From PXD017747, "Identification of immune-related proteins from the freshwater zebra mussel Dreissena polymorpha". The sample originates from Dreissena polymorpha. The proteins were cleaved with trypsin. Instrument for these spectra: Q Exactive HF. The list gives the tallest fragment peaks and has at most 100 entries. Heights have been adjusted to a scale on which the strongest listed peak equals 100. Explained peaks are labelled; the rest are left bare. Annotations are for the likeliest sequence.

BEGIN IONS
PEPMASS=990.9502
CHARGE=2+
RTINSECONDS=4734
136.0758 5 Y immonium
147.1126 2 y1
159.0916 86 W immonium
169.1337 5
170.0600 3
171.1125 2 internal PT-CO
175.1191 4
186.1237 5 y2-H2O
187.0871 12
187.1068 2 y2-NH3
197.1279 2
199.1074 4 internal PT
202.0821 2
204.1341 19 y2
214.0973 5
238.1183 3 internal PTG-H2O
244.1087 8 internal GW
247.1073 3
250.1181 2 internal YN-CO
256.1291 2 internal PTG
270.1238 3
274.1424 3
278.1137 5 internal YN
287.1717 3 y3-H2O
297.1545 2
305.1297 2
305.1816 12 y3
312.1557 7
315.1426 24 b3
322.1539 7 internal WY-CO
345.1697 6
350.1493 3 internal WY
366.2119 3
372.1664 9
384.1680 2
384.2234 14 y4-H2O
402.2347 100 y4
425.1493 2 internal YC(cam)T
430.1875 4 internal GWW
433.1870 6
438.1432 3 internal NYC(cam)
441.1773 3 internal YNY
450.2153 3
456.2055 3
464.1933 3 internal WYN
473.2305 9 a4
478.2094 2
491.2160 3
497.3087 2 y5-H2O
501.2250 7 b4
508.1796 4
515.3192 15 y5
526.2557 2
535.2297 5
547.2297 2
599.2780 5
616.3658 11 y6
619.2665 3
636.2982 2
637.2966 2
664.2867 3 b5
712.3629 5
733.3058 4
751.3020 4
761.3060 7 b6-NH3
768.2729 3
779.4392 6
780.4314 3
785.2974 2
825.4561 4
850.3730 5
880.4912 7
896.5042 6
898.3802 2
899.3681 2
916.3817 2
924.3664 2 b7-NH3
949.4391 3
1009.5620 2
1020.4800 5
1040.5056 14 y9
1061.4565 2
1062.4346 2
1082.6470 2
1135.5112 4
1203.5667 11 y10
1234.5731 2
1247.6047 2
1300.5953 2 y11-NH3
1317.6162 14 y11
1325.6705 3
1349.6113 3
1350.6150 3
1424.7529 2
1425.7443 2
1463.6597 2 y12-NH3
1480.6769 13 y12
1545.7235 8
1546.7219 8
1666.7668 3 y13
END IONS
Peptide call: AGWWYNYC(cam)TYTLPTGK
Conf.: almost certain, 99%
Modified residues: carbamidomethylation on C8; Elemental formula: C94H125N21O25S; Calculated mass: 1979.8876 Da; Bond coverage: 11 of 15; Protein: Fibrinogen C-terminal domain-containing protein (DPMN_129865, A0A9D4H1Y3); Residues: 212-227; Measured neutral mass: 1979.886 Da